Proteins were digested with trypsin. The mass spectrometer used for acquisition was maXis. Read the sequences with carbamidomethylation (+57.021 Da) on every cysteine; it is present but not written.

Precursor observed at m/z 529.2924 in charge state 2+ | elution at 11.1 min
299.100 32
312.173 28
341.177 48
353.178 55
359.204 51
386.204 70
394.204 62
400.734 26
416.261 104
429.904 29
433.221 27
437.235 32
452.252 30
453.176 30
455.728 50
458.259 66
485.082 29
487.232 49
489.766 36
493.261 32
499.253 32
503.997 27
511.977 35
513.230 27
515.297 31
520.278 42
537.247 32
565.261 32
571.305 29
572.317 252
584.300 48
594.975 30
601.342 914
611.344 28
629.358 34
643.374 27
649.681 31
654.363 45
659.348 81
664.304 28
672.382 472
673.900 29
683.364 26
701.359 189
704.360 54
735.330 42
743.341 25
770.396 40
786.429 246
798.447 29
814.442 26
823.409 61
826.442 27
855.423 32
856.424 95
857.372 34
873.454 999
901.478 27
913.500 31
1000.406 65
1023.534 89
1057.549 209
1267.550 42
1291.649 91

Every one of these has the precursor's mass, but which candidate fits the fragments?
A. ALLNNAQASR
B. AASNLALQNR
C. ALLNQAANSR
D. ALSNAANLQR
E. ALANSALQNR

Candidate D: ALSNAANLQR. b and y ions matched to peaks: 2 for A, 2 for B, 3 for C, 7 for D and 3 for E.

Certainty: 99%
Fragment matches: y8 (873.454) | y5 (601.342) | y6 (672.382) | y7 (786.429) | y3 (416.261) | y8-17 (856.424) | b4 (386.204) | parent-18^2+ (520.278) | y8^2+ (437.235)